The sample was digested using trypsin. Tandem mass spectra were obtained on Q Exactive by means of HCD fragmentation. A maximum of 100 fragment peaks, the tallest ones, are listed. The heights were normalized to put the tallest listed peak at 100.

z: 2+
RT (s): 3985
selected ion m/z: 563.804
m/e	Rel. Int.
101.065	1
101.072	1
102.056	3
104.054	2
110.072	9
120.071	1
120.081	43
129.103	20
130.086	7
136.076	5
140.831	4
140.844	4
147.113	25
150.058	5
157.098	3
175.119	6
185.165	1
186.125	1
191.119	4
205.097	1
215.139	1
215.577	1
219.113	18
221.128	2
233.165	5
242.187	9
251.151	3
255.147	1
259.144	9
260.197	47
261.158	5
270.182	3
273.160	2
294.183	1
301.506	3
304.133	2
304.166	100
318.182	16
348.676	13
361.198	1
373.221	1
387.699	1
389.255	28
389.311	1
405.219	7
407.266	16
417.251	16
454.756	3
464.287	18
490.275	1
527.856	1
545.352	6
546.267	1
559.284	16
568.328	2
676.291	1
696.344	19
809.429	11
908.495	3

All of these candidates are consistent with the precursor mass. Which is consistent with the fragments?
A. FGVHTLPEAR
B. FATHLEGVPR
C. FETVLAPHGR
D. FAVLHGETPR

(D)
Ion matches (b and y): 4 for A, 5 for B, 2 for C and 13 for D.

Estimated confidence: 99%
Labelled peaks: 175.119 is y1 +R, 373.221 is y3 +TP, 559.284 is y5 +GE, 696.344 is y6 +H, 348.676 is y6^2, 809.429 is y7 +L, 405.219 is y7^2, 908.495 is y8 +V, 454.756 is y8^2, 490.275 is y9^2 +A, 219.113 is b2 +FA, 318.182 is b3 +V, 568.328 is b5 +LH, 255.147 is y2-NH3, 191.119 is a2, 251.151 is internal-LH, 102.056 is Imm-E, 110.072 is Imm-H, 120.081 is Imm-F